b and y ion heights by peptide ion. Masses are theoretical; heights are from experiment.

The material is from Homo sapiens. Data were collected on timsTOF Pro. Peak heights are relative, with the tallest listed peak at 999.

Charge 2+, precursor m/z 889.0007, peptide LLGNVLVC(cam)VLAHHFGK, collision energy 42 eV
227.1754	435	b(2)
351.2027	542	y(3)
398.2398	347	b(4)
488.2616	494	y(4)
497.3082	476	b(5)
610.3923	708	b(6)
625.3205	232	y(5)
696.3576	999	y(6)
709.4607	568	b(7)
809.4417	173	y(7)
869.4913	339	b(8)
908.5101	236	y(8)
968.5598	372	b(9)
1068.5408	472	y(9)
1081.6438	350	b(10)
1152.6809	159	b(11)
1167.6091	317	y(10)
1280.6932	288	y(11)
1289.7399	203	b(12)
1379.7616	288	y(12)
1573.8672	177	b(14)

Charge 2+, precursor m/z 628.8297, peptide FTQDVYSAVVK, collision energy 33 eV
345.2496	863	y(3)
503.3188	844	y(5)
591.2773	979	b(5)
666.3821	582	y(6)
754.3406	475	b(6)
765.4505	727	y(7)
841.3727	592	b(7)
880.4775	960	y(8)
912.4098	97	b(8)
1008.5360	456	y(9)
1011.4782	999	b(9)
1110.5466	475	b(10)

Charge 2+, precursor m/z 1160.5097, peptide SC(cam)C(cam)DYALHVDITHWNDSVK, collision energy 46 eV
333.2133	478	y(3)
748.3624	434	y(6)
870.3121	478	b(7)
986.4690	269	y(8)
1007.3710	617	b(8)
1106.4393	582	b(9)
1313.6484	278	y(11)
1334.5504	608	b(11)
1435.5980	999	b(12)

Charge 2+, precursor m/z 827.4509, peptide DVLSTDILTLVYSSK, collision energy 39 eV
328.1867	999	b(3)
484.2402	799	y(4)
583.3086	759	y(5)
696.3926	679	y(6)
744.3774	739	b(7)
797.4404	400	y(7)
857.4615	519	b(8)
910.5244	250	y(8)
1023.6085	350	y(9)
1138.6354	759	y(10)
1239.6831	559	y(11)
1326.7151	260	y(12)

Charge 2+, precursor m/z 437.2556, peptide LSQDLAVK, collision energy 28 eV
246.1812	291	y(2)
317.2183	344	y(3)
430.3024	501	y(4)
444.2089	328	b(4)
557.2930	186	b(5)
673.3879	384	y(6)
727.3985	222	b(7)
760.4199	999	y(7)

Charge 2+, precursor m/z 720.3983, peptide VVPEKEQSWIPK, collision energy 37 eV
244.1656	929	y(2)
296.1969	105	b(3)
630.3610	534	y(5)
758.4196	209	y(6)
887.4622	685	y(7)
897.4677	999	b(8)
1015.5571	743	y(8)
1144.5997	697	y(9)
1196.6310	883	b(10)
1241.6525	465	y(10)

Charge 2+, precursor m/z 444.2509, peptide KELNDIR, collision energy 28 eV
258.1448	583	b(2)
288.2030	687	y(2)
403.2299	298	y(3)
517.2729	659	y(4)
600.2988	999	b(5)
630.3569	437	y(5)
759.3995	569	y(6)

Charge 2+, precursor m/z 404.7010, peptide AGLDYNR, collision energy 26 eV
289.1619	999	y(2)
452.2252	899	y(3)
567.2521	983	y(4)
680.3362	622	y(5)
737.3577	584	y(6)

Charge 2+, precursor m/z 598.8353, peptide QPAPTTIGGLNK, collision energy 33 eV
261.1557	644	y(2)
374.2398	278	y(3)
431.2613	561	y(4)
488.2827	491	y(5)
702.4145	556	y(7)
803.4622	296	y(8)
900.5149	999	y(9)
936.5149	296	b(10)
971.5520	290	y(10)

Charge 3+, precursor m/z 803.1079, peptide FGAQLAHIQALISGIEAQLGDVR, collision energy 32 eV
389.2143	537	y(3)
446.2358	300	y(4)
483.7614	300	b(9)^2
519.2800	571	b(10)^2
559.3198	472	y(5)
572.8015	502	y(11)^2
575.8220	526	b(11)^2
629.3435	497	y(12)^2
632.3641	704	b(12)^2
675.8801	482	b(13)^2
685.8856	507	y(13)^2
687.3784	994	y(6)
704.3908	418	b(14)^2
725.3729	315	b(7)
758.4155	605	y(7)
760.9328	468	b(15)^2
825.4541	251	b(16)^2
838.4570	290	b(8)
860.9727	423	b(17)^2
887.4581	999	y(8)
925.0020	315	b(18)^2
966.5156	458	b(9)
981.5440	472	b(19)^2
1000.5422	44	y(9)
1002.5655	413	y(19)^2
1010.0547	472	b(20)^2
1037.5527	98	b(10)
1057.5636	231	y(10)
1144.5957	433	y(11)
1150.6367	128	b(11)
1257.6797	276	y(12)
1263.7208	251	b(12)
1407.7743	350	b(14)
1520.8584	231	b(15)